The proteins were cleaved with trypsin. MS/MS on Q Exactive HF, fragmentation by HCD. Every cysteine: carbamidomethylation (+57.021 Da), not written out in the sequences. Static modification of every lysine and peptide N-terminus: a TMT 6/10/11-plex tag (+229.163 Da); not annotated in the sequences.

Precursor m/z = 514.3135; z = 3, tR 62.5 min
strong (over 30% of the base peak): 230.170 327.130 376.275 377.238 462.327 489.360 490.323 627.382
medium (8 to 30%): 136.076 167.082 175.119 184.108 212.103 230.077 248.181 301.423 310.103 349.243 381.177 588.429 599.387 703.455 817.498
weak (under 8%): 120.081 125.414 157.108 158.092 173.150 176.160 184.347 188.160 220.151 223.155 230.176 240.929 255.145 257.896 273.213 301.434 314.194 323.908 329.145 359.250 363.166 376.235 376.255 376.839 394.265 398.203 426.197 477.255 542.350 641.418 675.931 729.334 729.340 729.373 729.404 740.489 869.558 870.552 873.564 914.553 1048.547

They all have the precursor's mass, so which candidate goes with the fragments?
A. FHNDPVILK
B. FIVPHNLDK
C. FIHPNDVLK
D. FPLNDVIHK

C = FIHPNDVLK. The matched b and y ions number 3 for A, 3 for B, 11 for C and 2 for D.

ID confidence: secure
Fragment matches:
- y1, 376.275
- y2, 489.360
- y3, 588.429
- y4, 703.455
- y5, 817.498
- y6, 914.553
- b1, 377.238
- b2, 490.323
- b3, 627.382
- b3²⁺, 314.194
- b6²⁺, 477.255
- y1-NH3, 359.250
- a1, 349.243
- a2, 462.327
- a3, 599.387
- internal PN-CO, 184.108
- internal PN, 212.103
- internal ND, 230.077
- internal PND, 327.130
- internal NDV, 329.145
- internal PNDV, 426.197
- immonium F, 120.081
- intact tag, 230.170